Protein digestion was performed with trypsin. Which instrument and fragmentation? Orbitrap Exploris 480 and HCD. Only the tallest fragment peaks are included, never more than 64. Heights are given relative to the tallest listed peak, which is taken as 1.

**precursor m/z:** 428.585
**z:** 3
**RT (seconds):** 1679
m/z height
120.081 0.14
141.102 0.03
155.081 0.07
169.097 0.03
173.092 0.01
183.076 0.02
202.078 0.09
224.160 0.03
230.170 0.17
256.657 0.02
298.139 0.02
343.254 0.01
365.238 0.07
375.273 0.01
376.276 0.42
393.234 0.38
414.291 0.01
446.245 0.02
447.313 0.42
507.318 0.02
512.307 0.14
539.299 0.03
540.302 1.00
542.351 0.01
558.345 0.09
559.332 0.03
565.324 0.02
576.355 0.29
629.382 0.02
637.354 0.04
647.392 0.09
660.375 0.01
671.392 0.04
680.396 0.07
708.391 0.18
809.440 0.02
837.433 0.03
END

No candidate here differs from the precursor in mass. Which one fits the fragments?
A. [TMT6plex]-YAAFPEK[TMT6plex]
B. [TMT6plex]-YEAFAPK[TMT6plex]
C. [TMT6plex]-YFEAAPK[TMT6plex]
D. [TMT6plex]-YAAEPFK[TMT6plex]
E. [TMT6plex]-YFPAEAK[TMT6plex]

E = [TMT6plex]-YFPAEAK[TMT6plex].

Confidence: confident, 99%
Peaks accounted for: 120.08 is F immonium; 141.10 is int PA-CO; 169.10 is int PA; 224.16 is y2(2+); 230.17 is tag ion; 298.14 is int PAE; 365.24 is a1; 376.28 is y1; 393.23 is b1; 447.31 is y2; 512.31 is a2; 540.30 is b2; 558.35 is y3-H2O; 559.33 is y3-NH3; 576.36 is y3; 629.38 is y4-H2O; 637.35 is b3; 647.39 is y4; 680.40 is a4; 708.39 is b4; 809.44 is a5; 837.43 is b5